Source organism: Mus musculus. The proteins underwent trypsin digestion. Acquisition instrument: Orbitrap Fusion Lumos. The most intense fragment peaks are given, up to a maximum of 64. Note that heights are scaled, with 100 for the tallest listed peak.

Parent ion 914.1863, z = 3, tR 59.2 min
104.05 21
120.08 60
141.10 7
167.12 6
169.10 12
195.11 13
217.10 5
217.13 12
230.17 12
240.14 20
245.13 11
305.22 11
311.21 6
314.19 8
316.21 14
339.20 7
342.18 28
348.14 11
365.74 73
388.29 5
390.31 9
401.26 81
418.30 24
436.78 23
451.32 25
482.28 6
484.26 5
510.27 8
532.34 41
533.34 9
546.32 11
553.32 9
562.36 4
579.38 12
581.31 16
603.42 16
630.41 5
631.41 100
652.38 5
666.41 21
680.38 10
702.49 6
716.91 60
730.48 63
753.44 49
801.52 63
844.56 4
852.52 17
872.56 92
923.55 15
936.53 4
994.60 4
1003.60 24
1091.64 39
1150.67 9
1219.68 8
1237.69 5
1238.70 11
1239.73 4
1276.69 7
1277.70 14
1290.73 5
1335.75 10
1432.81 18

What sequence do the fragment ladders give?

The precursor is at m/z 914.1863, its charge is 3+, and its neutral mass is 2739.537 Da.

The y-ion series, read from the C-terminus, with a start of 19.018 (water plus a proton):
y1 451.32: +432.30 = K(+304.21)
y2 579.38: +128.06 = Q
y3 666.41: +87.03 = S
y4 753.44: +87.03 = S
y5 852.52: +99.08 = V
y6 923.55: +71.03 = A
y7 994.60: +71.05 = A
y8 1091.64: +97.04 = P
y ion 1432.81: +341.17 = an open gap
Whole peptide (MH+) minus the last y ion: 1307.73 = an open gap

The b ladder begins at 1.007 (a proton) and is read from the N-terminus:
b1 418.30: +417.29 = L/I with the terminal +304.21
b2 532.34: +114.04 = N
b3 631.41: +99.07 = V
b4 730.48: +99.07 = V
b5 801.52: +71.04 = A
b6 872.56: +71.04 = A
b7 1003.60: +131.04 = M
b8 1150.67: +147.07 = F
b9 1237.69: +87.02 = S

Across the two ladders, b 1237.69 to the complement of y 1432.81: 71.05 = A

Partial sequence: [+304.2071]-LNVVAAMFSA(341.17 Da)PAAVSSQK[+304.2071]. L stands for leucine or isoleucine, which have the same mass.

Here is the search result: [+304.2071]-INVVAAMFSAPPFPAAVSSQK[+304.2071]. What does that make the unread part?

Gap 341.17 -> PPF (341.174)
Total: 2739.528 Da calculated, 2739.537 Da from the precursor.

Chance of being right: 99%
Fragment ions:
- 104.05: imm M
- 120.08: imm F
- 141.10: int. AP-CO
- 167.12: int. PP-CO
- 169.10: int. AP
- 195.11: int. PP
- 217.13: int. PF-CO
- 240.14: int. PAA
- 245.13: int. PF
- 305.22: cleaved tag
- 339.20: int. PAAV
- 342.18: int. PPF
- 390.31: a1
- 418.30: b1
- 451.32: y1
- 510.27: int. PPFPA
- 532.34: b2
- 546.32: y8²⁺
- 562.36: y2-NH3
- 579.38: y2
- 581.31: int. PPFPAA
- 603.42: a3
- 631.41: b3
- 666.41: y3
- 702.49: a4
- 716.91: y11²⁺
- 730.48: b4
- 753.44: y4
- 801.52: b5
- 844.56: a6
- 852.52: y5
- 872.56: b6
- 923.55: y6
- 994.60: y7
- 1003.60: b7
- 1091.64: y8
- 1150.67: b8
- 1219.68: b9-H2O
- 1237.69: b9
- 1290.73: b10-H2O
- 1432.81: y11